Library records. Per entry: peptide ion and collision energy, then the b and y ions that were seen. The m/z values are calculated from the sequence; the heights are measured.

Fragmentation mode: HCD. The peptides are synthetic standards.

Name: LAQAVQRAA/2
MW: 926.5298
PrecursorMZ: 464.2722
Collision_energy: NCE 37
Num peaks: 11
161.092 7 y_2
185.128 30 b_2
272.664 6 y_5²⁺
313.187 16 b_3
317.193 19 y_3
407.730 4 y_8²⁺
445.252 45 y_4
544.320 57 y_5
615.357 100 y_6
743.416 62 y_7
814.453 40 y_8

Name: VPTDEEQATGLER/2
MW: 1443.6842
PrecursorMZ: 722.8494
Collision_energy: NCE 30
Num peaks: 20
175.119 4 y_1
197.128 10 b_2
298.176 3 b_3
304.162 3 y_2
413.203 5 b_4
417.246 1 y_3
474.267 8 y_4
575.315 9 y_5
624.789 1 y_11²⁺
646.352 13 y_6
671.288 2 b_6
673.315 100 y_12²⁺
774.410 13 y_7
799.347 2 b_7
870.384 1 b_8
903.453 15 y_8
1032.496 11 y_9
1147.523 14 y_10
1248.570 24 y_11
1345.623 5 y_12

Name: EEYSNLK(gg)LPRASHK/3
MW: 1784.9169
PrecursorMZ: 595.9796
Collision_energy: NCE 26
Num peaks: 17
147.113 10 y_1
259.092 28 b_2
284.172 1 y_2
348.201 9 y_6²⁺
404.743 20 y_7²⁺
422.156 3 b_3
525.812 47 y_8²⁺
582.354 38 y_9²⁺
639.375 53 y_10²⁺
682.891 99 y_11²⁺
695.395 11 y_6
736.315 1 b_6
764.423 100 y_12²⁺
808.479 5 y_7
820.413 13 b_13²⁺
828.944 5 y_13²⁺
1050.617 2 y_8

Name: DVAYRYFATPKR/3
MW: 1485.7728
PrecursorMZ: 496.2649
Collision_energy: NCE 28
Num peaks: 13
175.119 6 y_1
200.637 4 y_3²⁺
215.103 19 b_2
251.161 2 y_4²⁺
286.140 3 b_3
400.267 12 y_3
501.314 5 y_4
519.796 2 y_8²⁺
572.352 5 y_5
601.327 17 y_9²⁺
636.846 100 y_10²⁺
768.367 1 b_6
986.473 2 b_8

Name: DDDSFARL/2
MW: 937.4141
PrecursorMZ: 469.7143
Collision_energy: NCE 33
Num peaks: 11
132.102 44 y_1
231.061 97 b_2
253.658 1 y_4²⁺
288.203 18 y_2
346.088 27 b_3
359.240 75 y_3
433.120 7 b_4
506.309 85 y_4
593.341 100 y_5
708.367 94 y_6
823.394 5 y_7

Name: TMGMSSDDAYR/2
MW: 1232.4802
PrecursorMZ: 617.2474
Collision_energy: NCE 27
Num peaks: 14
175.119 2 y_1
233.095 21 b_2
290.117 28 b_3
338.182 1 y_2
409.219 5 y_3
421.157 2 b_4
524.246 5 y_4
566.724 5 y_10²⁺
639.273 5 y_5
726.305 14 y_6
813.337 44 y_7
944.378 11 y_8
1001.399 100 y_9
1132.440 2 y_10

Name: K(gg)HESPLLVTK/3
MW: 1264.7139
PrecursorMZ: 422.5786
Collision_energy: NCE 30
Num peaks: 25
147.113 37 y_1
174.118 2 y_3²⁺
190.606 1 b_2²⁺
230.660 7 y_4²⁺
248.160 89 y_2
255.127 3 b_3²⁺
298.643 5 b_4²⁺
335.729 25 y_6²⁺
347.169 7 b_5²⁺
347.229 61 y_3
379.245 2 y_7²⁺
380.204 8 b_2
403.711 3 b_6²⁺
460.313 100 y_4
509.247 3 b_3
512.295 41 y_9²⁺
573.397 23 y_5
596.279 12 b_4
670.450 26 y_6
693.331 1 b_5
757.482 15 y_7
806.416 12 b_6
886.524 21 y_8
919.500 5 b_7
1023.583 5 y_9

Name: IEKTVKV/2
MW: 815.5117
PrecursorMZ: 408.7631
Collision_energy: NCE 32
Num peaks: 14
118.086 24 y_1
243.134 42 b_2
246.181 78 y_2
287.700 9 y_5²⁺
345.250 24 y_3
350.224 6 b_6²⁺
352.221 10 y_6²⁺
371.229 8 b_3
446.297 38 y_4
472.277 19 b_4
571.345 11 b_5
574.392 100 y_5
699.440 4 b_6
703.435 90 y_6

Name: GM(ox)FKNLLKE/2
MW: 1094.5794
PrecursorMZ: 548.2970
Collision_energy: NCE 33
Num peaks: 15
148.060 16 y_1
205.064 27 b_2
276.155 100 y_2
352.133 10 b_3
372.734 4 y_6²⁺
389.239 13 y_3
446.269 13 y_7²⁺
480.228 8 b_4
502.324 4 y_4
594.270 17 b_5
616.366 35 y_5
707.354 36 b_6
744.461 16 y_6
820.439 29 b_7
891.530 21 y_7

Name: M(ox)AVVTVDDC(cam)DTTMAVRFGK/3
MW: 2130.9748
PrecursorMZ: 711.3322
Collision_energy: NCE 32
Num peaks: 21
147.113 19 y_1
204.134 4 y_2
219.080 68 b_2
318.148 100 b_3
351.203 13 y_3
417.217 6 b_4
507.304 30 y_4
606.372 6 y_5
643.305 15 y_11²⁺
677.409 38 y_6
700.818 15 y_12²⁺
758.332 26 y_13²⁺
807.866 28 y_14²⁺
858.390 64 y_15²⁺
907.924 57 y_16²⁺
909.497 26 y_8
957.458 28 y_17²⁺
1010.545 23 y_9
1125.572 6 y_10
1285.603 11 y_11
1515.657 13 y_13

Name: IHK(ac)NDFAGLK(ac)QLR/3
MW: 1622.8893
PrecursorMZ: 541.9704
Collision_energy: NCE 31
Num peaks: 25
175.119 12 y_1
251.150 7 b_2
268.153 1 b_4²⁺
288.203 10 y_2
293.687 11 y_4²⁺
325.666 21 b_5²⁺
350.229 9 y_5²⁺
378.740 9 y_6²⁺
399.201 2 b_6²⁺
414.259 6 y_7²⁺
416.262 32 y_3
421.256 8 b_3
434.719 3 b_7²⁺
463.230 2 b_8²⁺
535.299 7 b_4
586.367 74 y_4
650.326 51 b_5
699.451 18 y_5
756.473 100 y_6
797.394 27 b_6
827.510 39 y_7
868.431 9 b_7
925.453 20 b_8
974.578 2 y_8
1038.537 5 b_9

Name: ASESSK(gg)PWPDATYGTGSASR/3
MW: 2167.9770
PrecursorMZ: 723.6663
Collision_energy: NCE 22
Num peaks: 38
159.076 6 b_2
288.119 3 b_3
333.188 3 y_3
375.151 4 b_4
399.691 11 y_8²⁺
420.220 5 y_4
450.215 6 y_9²⁺
462.183 3 b_5
477.242 23 y_5
485.733 2 y_10²⁺
494.230 4 b_8²⁺
542.757 5 b_9²⁺
578.289 20 y_6
591.773 80 y_12²⁺
600.270 6 b_10²⁺
635.311 100 y_7
635.789 16 b_11²⁺
684.813 7 y_13²⁺
686.312 35 b_12²⁺
704.321 43 b_6
733.339 75 y_14²⁺
767.844 12 b_13²⁺
796.355 8 b_14²⁺
798.374 53 y_8
801.374 2 b_7
846.879 9 b_15²⁺
854.408 10 y_15²⁺
897.924 13 y_16²⁺
899.422 26 y_9
941.440 20 y_17²⁺
970.459 10 y_10
987.453 53 b_8
1005.961 11 y_18²⁺
1085.486 8 y_11
1182.539 17 y_12
1199.533 4 b_10
1270.570 7 b_11
1371.618 6 b_12